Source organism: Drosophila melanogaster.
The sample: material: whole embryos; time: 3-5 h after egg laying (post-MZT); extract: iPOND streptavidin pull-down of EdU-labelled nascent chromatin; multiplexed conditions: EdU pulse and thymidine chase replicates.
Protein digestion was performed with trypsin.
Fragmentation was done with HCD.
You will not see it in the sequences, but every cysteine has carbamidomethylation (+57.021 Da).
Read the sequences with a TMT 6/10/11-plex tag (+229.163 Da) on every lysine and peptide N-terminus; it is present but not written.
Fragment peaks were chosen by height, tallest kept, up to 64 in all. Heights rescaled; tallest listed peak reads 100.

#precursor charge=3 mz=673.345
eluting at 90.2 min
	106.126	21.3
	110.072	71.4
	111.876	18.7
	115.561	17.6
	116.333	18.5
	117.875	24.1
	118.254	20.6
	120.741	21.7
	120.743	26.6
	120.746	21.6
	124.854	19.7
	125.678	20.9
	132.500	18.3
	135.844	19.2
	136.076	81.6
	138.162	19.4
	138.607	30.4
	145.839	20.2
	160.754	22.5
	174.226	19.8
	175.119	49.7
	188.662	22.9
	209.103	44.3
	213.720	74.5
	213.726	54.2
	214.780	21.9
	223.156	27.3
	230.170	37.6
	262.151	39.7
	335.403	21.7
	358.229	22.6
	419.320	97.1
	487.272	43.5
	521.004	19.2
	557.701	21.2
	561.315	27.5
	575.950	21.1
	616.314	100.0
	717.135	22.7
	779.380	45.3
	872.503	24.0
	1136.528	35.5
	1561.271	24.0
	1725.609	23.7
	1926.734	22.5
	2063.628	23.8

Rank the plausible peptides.
QEEYLEDLAHIWSR, near certain

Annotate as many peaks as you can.
616.314 (b3), 136.076 (immonium Y), 110.072 (immonium H), 175.119 (y1), 779.380 (b4), 487.272 (b2), 262.151 (y2), 230.170 (cleaved tag), 1136.528 (b7), 561.315 (y4), 358.229 (b1)

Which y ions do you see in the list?
y1, y2 and y4.

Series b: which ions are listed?
b1, b2, b3, b4 and b7.

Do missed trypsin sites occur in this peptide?
Missed sites: 0.

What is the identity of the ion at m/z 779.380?
m/z 779.380 corresponds to b4, i.e. the first 4 residues (QEEY), charge 1+.